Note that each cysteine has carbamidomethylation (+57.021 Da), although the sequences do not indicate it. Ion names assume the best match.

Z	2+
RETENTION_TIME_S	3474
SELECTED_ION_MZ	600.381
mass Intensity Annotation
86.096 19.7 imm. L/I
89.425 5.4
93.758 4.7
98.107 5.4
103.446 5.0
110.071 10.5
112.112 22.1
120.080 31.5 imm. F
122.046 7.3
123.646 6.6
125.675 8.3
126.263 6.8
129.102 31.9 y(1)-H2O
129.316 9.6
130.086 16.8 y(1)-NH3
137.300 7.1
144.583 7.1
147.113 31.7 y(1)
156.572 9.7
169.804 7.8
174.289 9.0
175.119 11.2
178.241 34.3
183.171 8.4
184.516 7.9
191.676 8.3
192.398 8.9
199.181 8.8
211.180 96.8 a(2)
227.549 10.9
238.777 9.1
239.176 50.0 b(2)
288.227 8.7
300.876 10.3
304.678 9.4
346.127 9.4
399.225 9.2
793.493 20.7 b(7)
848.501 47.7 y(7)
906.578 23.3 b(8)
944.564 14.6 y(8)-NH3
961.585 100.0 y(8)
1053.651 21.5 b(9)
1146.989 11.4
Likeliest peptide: [Delta:H(2)C(2)]-VLLGLRDIFK, 65%
Observed mass: 1198.747 Da

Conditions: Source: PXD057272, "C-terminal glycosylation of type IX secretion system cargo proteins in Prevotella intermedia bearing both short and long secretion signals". Organism(s): Prevotella intermedia ATCC 25611 = DSM 20706. Conditions of this sample: strain: ATCC 25611; medium: brain-heart infusion and tryptic soy broth with hemin, vitamin K and cysteine; time: 24 h growth. Cleavage enzyme: trypsin. Instrument of acquisition: Orbitrap Fusion Lumos.